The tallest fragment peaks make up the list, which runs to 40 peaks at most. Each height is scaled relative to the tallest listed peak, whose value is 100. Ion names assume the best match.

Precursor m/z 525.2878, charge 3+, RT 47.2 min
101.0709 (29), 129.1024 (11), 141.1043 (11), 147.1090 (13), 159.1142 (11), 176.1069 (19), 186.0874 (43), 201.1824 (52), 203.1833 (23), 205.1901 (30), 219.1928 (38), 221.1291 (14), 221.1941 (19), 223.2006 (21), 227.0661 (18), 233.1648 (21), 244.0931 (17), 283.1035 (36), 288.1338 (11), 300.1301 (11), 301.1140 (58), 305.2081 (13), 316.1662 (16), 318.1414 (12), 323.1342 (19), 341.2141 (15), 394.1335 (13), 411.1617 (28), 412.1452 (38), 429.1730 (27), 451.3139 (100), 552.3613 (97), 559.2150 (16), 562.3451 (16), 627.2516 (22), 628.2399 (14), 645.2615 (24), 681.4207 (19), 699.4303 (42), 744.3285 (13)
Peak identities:
* 451.3139 = y1 +K[+304.2054]
* 552.3613 = y2 +T
* 699.4303 = y3 +F
* 244.0931 = b2 +QD
* 301.1140 = b3 +G
* 429.1730 = b4 +Q
* 681.4207 = y3-18
* 341.2141 = y3-18^2+
* 227.0661 = b2-17
* 283.1035 = b3-18
* 411.1617 = b4-18
* 412.1452 = b4-17
* 559.2150 = b5-17
* 645.2615 = b6-18
* 744.3285 = b7-18
* 101.0709 = a1
* 186.0874 = GQ internal
Suggested sequence: QDGQFSVLFTK[+304.2054] - high
Modifications: an iTRAQ 8-plex tag on K11; Precursor error: -2.5 ppm; Intensity explained: 59%; Cleavages seen: 6 of 10; Observed mass: 1572.842 Da

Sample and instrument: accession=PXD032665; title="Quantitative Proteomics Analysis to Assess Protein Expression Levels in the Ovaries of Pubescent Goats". The biological material was derived from Capra hircus. Conditions of this sample: strain: Anhui white goat; material: ovary; itraq mix: prepubertal and pubertal ovaries. The protease used was trypsin. Instrument: Q Exactive HF.